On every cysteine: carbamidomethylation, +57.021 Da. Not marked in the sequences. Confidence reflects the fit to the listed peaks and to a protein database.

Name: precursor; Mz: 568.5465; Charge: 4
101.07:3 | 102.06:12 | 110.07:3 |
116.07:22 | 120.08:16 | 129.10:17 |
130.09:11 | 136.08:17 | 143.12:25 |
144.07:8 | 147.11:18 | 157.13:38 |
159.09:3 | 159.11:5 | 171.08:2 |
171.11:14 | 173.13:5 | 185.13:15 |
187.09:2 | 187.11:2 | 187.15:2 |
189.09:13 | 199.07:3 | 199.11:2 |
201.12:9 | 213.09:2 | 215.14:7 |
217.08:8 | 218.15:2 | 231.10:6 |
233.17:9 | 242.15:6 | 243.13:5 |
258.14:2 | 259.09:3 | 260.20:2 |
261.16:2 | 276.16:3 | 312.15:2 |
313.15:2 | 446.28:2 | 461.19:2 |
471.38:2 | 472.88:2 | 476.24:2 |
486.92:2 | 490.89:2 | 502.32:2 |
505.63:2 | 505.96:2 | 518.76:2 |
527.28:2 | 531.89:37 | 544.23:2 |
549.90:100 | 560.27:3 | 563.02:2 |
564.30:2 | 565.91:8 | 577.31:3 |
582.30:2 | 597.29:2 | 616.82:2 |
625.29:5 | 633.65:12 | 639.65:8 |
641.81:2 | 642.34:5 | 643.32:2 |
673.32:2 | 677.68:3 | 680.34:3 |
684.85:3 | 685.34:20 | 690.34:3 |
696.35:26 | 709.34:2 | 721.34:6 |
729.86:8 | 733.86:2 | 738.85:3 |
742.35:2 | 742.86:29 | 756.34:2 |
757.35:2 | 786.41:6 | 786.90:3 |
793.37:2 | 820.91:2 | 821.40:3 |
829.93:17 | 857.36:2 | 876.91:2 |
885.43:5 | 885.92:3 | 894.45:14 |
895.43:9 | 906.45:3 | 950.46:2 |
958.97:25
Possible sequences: {"ALGLEESLVQEGRAREQEEK": 0.99}
Mods: none
Chemical formula: C94H159N29O36
Theoretical neutral mass: 2270.1503 Da
Cleavages seen: 10 of 19
Species: Homo sapiens
Order not fixed by the main ion series: A1-L2, Q10-E18
Fragment assignments: 101.07 (imm. Q) | 102.06 (imm. E) | 129.10 (y1-H2O) | 130.09 (y1-NH3) | 147.11 (y1) | 157.13 (a2) | 185.13 (b2) | 242.15 (b3) | 258.14 (y2-H2O) | 276.16 (y2) | 486.92 (y12^3+) | 639.65 (y16^3+) | 680.34 (y11^2+) | 696.35 (y18^3+) | 786.41 (y13^2+) | 829.93 (y14^2+) | 894.45 (y15^2+) | 950.46 (y16-NH3^2+) | 958.97 (y16^2+)

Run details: The sample originates from Homo sapiens. Sample conditions: material: colorectal tissue, microdissected cells (FFPE); clinical group: cancer. Digestion: trypsin. Method used for fragmentation: HCD.